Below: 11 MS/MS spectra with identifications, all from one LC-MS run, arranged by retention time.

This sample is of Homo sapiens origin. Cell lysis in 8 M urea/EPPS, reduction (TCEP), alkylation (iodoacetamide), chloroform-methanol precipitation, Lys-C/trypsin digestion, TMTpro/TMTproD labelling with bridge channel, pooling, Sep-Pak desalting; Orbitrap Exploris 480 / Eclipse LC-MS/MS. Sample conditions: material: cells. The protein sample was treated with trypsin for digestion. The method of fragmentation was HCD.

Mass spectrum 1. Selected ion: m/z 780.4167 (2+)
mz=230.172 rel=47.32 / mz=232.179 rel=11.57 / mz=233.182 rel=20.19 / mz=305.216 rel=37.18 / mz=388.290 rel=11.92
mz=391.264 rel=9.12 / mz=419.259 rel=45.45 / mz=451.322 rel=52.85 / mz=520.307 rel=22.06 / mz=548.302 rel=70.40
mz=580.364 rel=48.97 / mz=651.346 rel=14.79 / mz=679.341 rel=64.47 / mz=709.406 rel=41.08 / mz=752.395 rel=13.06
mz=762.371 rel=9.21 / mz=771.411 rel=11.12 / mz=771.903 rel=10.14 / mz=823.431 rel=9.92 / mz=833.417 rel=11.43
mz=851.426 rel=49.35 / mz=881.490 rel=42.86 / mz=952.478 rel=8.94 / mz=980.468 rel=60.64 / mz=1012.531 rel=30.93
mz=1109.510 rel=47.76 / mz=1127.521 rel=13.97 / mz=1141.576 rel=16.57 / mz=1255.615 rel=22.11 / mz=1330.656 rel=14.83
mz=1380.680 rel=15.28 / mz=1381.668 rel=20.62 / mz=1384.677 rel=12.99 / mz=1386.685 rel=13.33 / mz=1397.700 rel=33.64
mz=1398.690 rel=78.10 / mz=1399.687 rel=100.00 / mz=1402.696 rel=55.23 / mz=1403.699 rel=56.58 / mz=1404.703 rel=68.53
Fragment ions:
m/z 305.216: tag ion
m/z 391.264: a1
m/z 419.259: b1
m/z 451.322: y1
m/z 520.307: a2
m/z 548.302: b2
m/z 580.364: y2
m/z 651.346: a3
m/z 679.341: b3
m/z 709.406: y3
m/z 762.371: b4-18
m/z 771.411: prec-18(2+)
m/z 771.903: prec-17(2+)
m/z 823.431: a5
m/z 833.417: b5-18
m/z 851.426: b5
m/z 881.490: y5
m/z 952.478: a6
m/z 980.468: b6
m/z 1012.531: y6
m/z 1109.510: b7
m/z 1141.576: y7
Peptide call: [+304.2071]-NEMTAEEK[+304.2071] (almost certain, 99%)
Intensity explained: 54%; Measured neutral mass: 1558.819 Da

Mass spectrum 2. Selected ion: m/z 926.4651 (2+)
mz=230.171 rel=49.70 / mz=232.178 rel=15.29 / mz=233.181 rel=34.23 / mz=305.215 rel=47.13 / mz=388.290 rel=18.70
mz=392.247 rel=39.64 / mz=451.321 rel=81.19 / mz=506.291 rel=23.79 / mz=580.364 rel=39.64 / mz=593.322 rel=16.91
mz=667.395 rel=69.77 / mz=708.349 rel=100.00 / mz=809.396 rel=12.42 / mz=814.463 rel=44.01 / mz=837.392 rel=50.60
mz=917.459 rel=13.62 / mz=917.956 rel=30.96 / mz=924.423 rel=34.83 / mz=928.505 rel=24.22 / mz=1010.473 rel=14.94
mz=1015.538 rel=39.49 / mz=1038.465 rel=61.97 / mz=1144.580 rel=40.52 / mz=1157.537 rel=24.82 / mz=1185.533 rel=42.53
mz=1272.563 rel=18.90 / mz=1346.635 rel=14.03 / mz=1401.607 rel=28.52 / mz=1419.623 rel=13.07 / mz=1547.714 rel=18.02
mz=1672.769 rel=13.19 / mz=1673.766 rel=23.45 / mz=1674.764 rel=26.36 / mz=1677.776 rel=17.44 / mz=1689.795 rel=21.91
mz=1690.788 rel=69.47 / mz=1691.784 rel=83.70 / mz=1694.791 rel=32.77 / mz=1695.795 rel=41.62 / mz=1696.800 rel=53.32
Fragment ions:
m/z 305.215: tag ion
m/z 392.247: b1
m/z 451.321: y1
m/z 506.291: b2
m/z 580.364: y2
m/z 593.322: b3
m/z 667.395: y3
m/z 708.349: b4
m/z 809.396: a5
m/z 814.463: y4
m/z 837.392: b5
m/z 917.459: prec-18(2+)
m/z 917.956: prec-17(2+)
m/z 924.423: b6
m/z 928.505: y5
m/z 1010.473: a7
m/z 1015.538: y6
m/z 1038.465: b7
m/z 1144.580: y7
m/z 1157.537: a8
m/z 1185.533: b8
m/z 1272.563: b9
m/z 1346.635: y9
m/z 1401.607: b10
Peptide call: [+304.2071]-SNSDESNFSEK[+304.2071] (almost certain, 99%)
Intensity explained: 63%; Measured neutral mass: 1850.916 Da

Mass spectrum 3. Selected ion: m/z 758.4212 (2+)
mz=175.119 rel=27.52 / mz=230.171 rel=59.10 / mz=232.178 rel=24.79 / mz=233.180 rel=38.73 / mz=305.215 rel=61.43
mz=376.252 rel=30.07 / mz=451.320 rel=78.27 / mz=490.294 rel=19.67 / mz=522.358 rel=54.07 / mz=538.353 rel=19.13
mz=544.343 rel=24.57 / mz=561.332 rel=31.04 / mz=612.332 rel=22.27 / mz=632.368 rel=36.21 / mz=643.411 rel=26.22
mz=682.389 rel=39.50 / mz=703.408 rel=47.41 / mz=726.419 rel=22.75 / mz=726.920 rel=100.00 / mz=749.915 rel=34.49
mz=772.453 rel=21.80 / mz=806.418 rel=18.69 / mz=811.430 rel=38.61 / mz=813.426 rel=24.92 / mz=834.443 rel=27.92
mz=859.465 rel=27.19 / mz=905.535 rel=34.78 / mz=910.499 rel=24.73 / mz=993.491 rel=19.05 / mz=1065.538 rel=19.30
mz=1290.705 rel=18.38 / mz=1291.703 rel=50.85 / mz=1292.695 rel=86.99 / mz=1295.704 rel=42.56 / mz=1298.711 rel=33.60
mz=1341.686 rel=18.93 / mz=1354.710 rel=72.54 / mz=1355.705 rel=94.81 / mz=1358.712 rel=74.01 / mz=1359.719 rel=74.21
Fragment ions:
m/z 305.215: tag ion
m/z 376.252: b1
m/z 451.320: y1
m/z 490.294: b2
m/z 522.358: y2
m/z 561.332: b3
m/z 632.368: b4
m/z 682.389: y3
m/z 703.408: b5
m/z 813.426: y4
m/z 834.443: b6
Peptide call: [+304.2071]-ANAAAMC[+57.0215]AK[+304.2071] (almost certain, 99%)
Intensity explained: 28%; Measured neutral mass: 1514.828 Da

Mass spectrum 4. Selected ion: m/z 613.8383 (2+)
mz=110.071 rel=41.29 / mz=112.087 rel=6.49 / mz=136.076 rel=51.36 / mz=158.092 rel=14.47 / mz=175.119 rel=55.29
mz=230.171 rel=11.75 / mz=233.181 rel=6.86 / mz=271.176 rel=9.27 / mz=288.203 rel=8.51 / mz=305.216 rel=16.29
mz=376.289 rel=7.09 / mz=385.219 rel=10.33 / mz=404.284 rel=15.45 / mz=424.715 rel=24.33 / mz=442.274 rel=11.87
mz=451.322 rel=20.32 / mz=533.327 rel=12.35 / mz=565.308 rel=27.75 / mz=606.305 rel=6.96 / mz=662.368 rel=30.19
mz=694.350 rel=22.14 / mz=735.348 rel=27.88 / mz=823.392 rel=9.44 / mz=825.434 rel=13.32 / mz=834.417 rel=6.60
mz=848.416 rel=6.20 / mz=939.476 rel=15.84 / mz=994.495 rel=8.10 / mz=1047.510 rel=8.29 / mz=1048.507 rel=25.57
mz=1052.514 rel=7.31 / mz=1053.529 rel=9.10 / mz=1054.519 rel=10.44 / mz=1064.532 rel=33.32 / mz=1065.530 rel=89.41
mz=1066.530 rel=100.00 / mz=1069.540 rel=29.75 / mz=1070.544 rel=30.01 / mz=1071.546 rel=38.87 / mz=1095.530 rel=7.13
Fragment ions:
m/z 112.087: immonium R-17
m/z 136.076: immonium Y
m/z 158.092: y1-17
m/z 175.119: y1
m/z 271.176: y2-17
m/z 288.203: y2
m/z 305.216: tag ion
m/z 376.289: a1
m/z 385.219: y3-17
m/z 404.284: b1
m/z 533.327: b2
m/z 565.308: y4
m/z 662.368: b3
m/z 694.350: y5
m/z 823.392: y6
m/z 825.434: b4
m/z 939.476: b5
Peptide call: [+304.2071]-VEEYNLR (almost certain, 99%)
Intensity explained: 37%; Measured neutral mass: 1225.662 Da

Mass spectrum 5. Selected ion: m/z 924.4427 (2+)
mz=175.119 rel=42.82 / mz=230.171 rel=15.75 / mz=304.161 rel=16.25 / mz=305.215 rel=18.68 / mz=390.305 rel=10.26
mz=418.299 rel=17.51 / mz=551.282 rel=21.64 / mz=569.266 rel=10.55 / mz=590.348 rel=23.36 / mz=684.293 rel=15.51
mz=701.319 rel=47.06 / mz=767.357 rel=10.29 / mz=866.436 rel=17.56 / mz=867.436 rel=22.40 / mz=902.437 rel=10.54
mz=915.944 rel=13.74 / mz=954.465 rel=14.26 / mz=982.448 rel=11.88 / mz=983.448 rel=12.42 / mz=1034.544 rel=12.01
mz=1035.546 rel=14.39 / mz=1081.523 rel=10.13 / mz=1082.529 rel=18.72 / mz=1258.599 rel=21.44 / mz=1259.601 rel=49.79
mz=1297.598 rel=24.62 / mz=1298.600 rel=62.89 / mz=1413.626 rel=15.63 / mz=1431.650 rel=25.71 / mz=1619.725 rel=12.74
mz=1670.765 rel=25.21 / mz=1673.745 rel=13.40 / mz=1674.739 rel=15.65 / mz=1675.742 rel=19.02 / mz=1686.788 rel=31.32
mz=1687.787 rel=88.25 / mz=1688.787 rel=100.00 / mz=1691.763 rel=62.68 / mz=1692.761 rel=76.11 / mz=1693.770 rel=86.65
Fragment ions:
m/z 175.119: y1
m/z 305.215: tag ion
m/z 551.282: b2
m/z 569.266: y5
m/z 767.357: b4
m/z 866.436: y8
m/z 982.448: b6
m/z 983.448: b6 M+1
m/z 1081.523: y10
m/z 1297.598: y12
m/z 1673.745: b13
m/z 1674.739: b13 M+1
m/z 1675.742: b13 M+2
Peptide call: [+304.2071]-MDSEQSPSIGYSSR (highly likely, 90%)
Intensity explained: 20%; Measured neutral mass: 1846.871 Da

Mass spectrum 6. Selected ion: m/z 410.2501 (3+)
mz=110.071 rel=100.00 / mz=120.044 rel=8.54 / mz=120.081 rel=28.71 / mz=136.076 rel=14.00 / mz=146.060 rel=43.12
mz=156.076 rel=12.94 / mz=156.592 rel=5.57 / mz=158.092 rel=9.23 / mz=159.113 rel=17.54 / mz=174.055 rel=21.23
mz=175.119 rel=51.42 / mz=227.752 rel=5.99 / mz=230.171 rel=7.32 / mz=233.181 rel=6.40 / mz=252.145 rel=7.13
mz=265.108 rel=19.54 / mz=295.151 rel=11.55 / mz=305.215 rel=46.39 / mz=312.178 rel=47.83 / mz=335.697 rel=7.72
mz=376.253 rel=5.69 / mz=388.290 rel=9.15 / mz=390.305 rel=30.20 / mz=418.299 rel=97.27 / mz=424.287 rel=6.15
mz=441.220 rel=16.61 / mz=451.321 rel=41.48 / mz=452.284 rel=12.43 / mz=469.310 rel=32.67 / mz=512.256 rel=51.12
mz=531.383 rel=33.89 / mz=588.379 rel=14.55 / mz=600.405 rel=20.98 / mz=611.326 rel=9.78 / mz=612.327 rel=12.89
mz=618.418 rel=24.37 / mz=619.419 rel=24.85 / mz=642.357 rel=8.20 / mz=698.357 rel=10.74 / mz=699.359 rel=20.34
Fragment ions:
m/z 110.071: immonium H
m/z 156.592: y2(2+)
m/z 158.092: y1-17
m/z 175.119: y1
m/z 295.151: y2-17
m/z 305.215: tag ion
m/z 312.178: y2
m/z 390.305: a1
m/z 418.299: b1
m/z 441.220: y3
m/z 512.256: y4
m/z 531.383: b2
m/z 600.405: b3-18
m/z 611.326: y5
m/z 618.418: b3
m/z 698.357: y6
Peptide call: [+304.2071]-LLSVAEHR (almost certain, 99%)
Intensity explained: 59%; Measured neutral mass: 1227.728 Da

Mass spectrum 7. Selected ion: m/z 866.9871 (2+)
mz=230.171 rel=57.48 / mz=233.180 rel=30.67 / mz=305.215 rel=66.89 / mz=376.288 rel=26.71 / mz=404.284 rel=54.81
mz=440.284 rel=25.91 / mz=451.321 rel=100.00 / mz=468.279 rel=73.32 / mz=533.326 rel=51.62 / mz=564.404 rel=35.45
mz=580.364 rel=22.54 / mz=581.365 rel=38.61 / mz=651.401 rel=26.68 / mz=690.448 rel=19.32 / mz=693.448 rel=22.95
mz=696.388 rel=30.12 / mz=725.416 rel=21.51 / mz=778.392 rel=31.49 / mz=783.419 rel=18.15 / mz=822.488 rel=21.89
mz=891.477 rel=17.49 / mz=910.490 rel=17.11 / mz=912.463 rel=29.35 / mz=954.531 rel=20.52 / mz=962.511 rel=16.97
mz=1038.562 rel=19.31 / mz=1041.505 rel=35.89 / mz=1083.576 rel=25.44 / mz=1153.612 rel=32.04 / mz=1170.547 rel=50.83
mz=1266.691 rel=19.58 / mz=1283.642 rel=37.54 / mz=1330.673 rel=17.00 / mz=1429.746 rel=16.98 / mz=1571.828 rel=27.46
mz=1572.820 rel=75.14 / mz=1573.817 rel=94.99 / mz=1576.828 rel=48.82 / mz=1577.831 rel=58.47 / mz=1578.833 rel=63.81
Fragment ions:
m/z 305.215: tag ion
m/z 440.284: a1
m/z 451.321: y1
m/z 468.279: b1
m/z 580.364: y2
m/z 581.365: b2
m/z 651.401: y3
m/z 725.416: b4
m/z 891.477: y5-18
m/z 1153.612: b8
Peptide call: [+304.2071]-YIGSVEEAEK[+304.2071] (almost certain, 99%)
Intensity explained: 28%; Measured neutral mass: 1731.960 Da

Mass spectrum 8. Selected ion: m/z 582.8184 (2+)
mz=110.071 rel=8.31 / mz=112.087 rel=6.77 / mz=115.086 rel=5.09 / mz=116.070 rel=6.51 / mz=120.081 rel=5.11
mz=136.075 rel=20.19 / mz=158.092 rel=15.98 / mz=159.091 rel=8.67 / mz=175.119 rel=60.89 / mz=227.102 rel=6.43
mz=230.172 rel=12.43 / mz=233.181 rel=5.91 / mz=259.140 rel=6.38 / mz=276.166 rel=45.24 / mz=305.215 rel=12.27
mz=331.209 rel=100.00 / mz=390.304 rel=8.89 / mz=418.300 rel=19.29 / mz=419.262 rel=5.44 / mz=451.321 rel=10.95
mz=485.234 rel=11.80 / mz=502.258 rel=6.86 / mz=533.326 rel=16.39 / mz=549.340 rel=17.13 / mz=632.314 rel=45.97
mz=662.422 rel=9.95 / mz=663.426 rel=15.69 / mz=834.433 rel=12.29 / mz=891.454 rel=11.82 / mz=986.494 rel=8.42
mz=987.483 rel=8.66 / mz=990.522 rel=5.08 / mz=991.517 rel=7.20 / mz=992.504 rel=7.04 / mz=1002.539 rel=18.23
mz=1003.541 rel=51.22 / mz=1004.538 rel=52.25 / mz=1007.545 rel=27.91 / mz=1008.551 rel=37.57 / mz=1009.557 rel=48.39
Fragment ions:
m/z 112.087: immonium R-17
m/z 158.092: y1-17
m/z 159.091: immonium W
m/z 175.119: y1
m/z 305.215: tag ion
m/z 331.209: y3
m/z 390.304: a1
m/z 418.300: b1
m/z 533.326: b2
m/z 632.314: y5
m/z 834.433: b4
m/z 891.454: b5
m/z 990.522: b6
Peptide call: [+304.2071]-LDWDGVR (highly likely, 95%)
Intensity explained: 41%; Measured neutral mass: 1163.622 Da

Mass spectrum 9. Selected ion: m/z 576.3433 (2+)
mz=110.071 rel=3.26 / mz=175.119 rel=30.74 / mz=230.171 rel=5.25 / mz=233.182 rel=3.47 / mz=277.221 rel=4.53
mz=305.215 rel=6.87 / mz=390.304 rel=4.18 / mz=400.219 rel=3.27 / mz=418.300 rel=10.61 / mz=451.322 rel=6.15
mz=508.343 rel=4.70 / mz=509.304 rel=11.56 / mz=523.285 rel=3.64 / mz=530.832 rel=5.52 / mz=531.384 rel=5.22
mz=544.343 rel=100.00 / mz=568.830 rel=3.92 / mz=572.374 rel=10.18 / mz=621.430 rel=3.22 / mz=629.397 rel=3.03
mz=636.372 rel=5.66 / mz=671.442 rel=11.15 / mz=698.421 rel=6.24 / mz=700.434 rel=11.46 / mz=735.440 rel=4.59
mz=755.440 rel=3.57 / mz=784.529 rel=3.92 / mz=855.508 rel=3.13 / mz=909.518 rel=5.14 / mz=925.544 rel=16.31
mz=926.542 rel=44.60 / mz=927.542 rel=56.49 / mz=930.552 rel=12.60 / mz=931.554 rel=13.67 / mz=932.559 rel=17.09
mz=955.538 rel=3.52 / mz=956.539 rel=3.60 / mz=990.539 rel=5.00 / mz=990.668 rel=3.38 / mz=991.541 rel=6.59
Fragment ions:
m/z 175.119: y1
m/z 305.215: tag ion
m/z 400.219: y3-17
m/z 523.285: b2
m/z 544.343: prec-64(2+)
m/z 572.374: b3-64
m/z 629.397: y5
m/z 636.372: b3
m/z 671.442: b4-64
m/z 700.434: y6
m/z 735.440: b4
m/z 784.529: b5-64
Peptide call: [+304.2071]-M[+15.9949]ALVLER (highly likely, 90%)
Intensity explained: 42%; Measured neutral mass: 1150.672 Da

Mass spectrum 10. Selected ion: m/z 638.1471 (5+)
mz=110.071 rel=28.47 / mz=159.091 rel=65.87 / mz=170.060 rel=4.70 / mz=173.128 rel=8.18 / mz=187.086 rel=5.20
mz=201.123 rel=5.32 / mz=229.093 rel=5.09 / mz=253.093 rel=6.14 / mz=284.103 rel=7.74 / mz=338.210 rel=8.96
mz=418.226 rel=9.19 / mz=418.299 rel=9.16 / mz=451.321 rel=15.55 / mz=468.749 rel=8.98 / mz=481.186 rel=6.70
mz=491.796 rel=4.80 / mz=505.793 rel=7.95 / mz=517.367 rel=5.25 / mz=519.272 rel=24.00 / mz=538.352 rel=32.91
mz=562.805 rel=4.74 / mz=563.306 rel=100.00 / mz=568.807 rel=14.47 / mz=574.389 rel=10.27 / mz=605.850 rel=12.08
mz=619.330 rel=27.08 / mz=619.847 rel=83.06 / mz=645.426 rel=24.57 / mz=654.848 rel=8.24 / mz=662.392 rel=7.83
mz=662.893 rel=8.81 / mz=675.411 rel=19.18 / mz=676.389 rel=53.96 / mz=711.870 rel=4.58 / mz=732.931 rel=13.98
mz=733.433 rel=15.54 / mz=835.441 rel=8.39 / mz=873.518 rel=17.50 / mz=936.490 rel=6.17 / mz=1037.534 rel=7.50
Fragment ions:
m/z 110.071: immonium H
m/z 159.091: immonium W
m/z 173.128: internal-TV-28
m/z 201.123: internal-TV
m/z 229.093: internal-NN
m/z 253.093: internal-HD
m/z 338.210: y3(2+)
m/z 418.226: y4(2+)
m/z 418.299: b1
m/z 451.321: y1
m/z 468.749: y5(2+)
m/z 481.186: internal-PMHD
m/z 505.793: b7(2+)
m/z 517.367: b2
m/z 519.272: y6(2+)
m/z 538.352: y2
m/z 563.306: b8(2+)
m/z 568.807: y7(2+)
m/z 574.389: b3
m/z 619.330: y8(2+)
m/z 619.847: b9(2+)
m/z 645.426: b4
m/z 654.848: y9(2+)
m/z 675.411: y3
m/z 676.389: b10(2+)
m/z 711.870: y10(2+)
m/z 732.931: b11(2+)
m/z 733.433: b11(2+) M+1
m/z 835.441: y4
m/z 873.518: b6
m/z 936.490: y5
m/z 1037.534: y6
Peptide call: [+304.2071]-IVGAPMHDLLLWNNATVTTC[+57.0215]HSK[+304.2071] (almost certain, 99%)
Intensity explained: 92%; Measured neutral mass: 3185.699 Da

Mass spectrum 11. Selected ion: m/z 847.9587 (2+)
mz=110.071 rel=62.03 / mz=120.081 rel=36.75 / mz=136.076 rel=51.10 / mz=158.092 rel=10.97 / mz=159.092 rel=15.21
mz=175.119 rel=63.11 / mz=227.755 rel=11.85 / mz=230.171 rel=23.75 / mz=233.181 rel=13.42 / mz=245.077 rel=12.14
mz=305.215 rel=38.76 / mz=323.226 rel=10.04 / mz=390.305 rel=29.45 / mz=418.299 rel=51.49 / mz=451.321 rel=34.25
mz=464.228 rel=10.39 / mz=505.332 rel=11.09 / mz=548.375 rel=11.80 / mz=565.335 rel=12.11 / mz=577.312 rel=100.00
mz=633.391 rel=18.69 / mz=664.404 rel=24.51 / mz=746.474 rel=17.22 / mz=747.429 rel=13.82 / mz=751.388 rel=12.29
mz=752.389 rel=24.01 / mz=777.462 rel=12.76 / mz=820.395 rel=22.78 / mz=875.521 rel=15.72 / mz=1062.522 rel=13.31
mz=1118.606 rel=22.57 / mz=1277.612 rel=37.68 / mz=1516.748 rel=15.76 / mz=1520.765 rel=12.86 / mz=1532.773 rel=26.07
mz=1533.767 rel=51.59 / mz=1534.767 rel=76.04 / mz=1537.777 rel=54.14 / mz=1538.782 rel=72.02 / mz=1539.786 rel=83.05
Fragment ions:
m/z 158.092: y1-17
m/z 175.119: y1
m/z 305.215: tag ion
m/z 390.305: a1
m/z 418.299: b1
m/z 464.228: y4
m/z 505.332: b2
m/z 577.312: y5
m/z 633.391: b3
m/z 746.474: b4
m/z 820.395: y7
m/z 875.521: b5
m/z 1062.522: y9
m/z 1118.606: b7
m/z 1277.612: y11
Peptide call: [+304.2071]-ISQLEQDLASMR (almost certain, 99%)
Intensity explained: 37%; Measured neutral mass: 1693.903 Da